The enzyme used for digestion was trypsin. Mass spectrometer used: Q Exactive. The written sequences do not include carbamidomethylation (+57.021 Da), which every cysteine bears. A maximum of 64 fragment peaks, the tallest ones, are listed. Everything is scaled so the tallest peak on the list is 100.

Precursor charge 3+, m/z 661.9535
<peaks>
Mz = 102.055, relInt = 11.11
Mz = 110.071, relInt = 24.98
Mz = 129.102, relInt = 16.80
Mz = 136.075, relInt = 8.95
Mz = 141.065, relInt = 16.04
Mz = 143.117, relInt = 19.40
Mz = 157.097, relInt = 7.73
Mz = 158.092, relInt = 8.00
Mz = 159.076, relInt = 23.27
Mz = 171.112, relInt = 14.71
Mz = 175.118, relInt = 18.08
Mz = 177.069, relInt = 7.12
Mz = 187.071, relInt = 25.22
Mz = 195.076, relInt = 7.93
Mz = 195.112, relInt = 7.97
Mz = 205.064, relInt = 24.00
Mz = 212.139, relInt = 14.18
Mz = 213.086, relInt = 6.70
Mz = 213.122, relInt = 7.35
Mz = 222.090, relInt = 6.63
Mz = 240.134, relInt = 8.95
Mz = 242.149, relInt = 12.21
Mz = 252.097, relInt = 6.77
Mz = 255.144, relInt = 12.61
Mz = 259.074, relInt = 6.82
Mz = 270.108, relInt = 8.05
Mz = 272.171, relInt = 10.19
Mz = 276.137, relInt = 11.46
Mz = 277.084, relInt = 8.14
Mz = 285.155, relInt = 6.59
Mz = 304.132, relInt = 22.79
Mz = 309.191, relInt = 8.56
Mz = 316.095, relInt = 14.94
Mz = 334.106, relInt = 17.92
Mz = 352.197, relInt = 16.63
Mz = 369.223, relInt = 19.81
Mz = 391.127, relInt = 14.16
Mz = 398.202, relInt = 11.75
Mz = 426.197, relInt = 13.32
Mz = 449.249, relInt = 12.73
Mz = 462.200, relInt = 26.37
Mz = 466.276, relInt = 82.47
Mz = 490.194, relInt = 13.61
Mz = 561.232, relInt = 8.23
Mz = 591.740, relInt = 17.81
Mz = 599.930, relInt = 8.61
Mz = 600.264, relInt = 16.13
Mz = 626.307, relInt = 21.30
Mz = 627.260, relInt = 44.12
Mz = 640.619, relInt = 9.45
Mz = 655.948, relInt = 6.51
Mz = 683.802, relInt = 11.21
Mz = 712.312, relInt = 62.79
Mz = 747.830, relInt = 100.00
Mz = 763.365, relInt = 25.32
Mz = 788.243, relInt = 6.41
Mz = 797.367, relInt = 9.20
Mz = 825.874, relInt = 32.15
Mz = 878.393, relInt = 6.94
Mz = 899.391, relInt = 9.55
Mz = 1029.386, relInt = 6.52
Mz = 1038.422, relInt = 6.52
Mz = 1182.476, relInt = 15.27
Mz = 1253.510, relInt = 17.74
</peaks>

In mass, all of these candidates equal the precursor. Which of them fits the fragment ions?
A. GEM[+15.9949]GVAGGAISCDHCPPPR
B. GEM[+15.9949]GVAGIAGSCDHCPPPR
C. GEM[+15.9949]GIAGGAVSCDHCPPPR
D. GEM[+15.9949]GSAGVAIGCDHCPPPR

Which one? B, GEM[+15.9949]GVAGIAGSCDHCPPPR. The b and y ions that match come to 19 for A, 23 for B, 14 for C and 14 for D.

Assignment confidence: 0.99
Identified fragments:
* 175.118 = y1 +R
* 272.171 = y2 +P
* 369.223 = y3 +P
* 466.276 = y4 +P
* 626.307 = y5 +C
* 763.365 = y6 +H
* 878.393 = y7 +D
* 1038.422 = y8 +C
* 1182.476 = y10 +GS
* 591.740 = y10++
* 1253.510 = y11 +A
* 627.260 = y11++
* 683.802 = y12++ +I
* 712.312 = y13++ +G
* 747.830 = y14++ +A
* 797.367 = y15++ +V
* 825.874 = y16++ +G
* 899.391 = y17++ +M[+15.9949]
* 599.930 = y17+++
* 187.071 = b2 +GE
* 334.106 = b3 +M[+15.9949]
* 391.127 = b4 +G
* 490.194 = b5 +V
* 561.232 = b6 +A
* 158.092 = y1-NH3
* 255.144 = y2-NH3
* 352.197 = y3-NH3
* 449.249 = y4-NH3
* 270.108 = b3-CH4SO
* 316.095 = b3-H2O
* 426.197 = b5-CH4SO
* 159.076 = a2
* 462.200 = a5
* 640.619 = parent-CH4SO+++
* 655.948 = parent-H2O+++
* 129.102 = int(GV-CO)
* 143.117 = int(VA-CO)
* 157.097 = int(GV)
* 171.112 = int(VA)
* 177.069 = int(M[+15.9949]G-CO)
* 195.112 = int(PP)
* 205.064 = int(M[+15.9949]G)
* 242.149 = int(AGI)
* 259.074 = int(EM[+15.9949]-H2O)
* 277.084 = int(EM[+15.9949])
* 285.155 = int(GVAG)
* 304.132 = int(M[+15.9949]GV)
* 102.055 = imm E
* 110.071 = imm H
* 600.264 = y17+++ isotope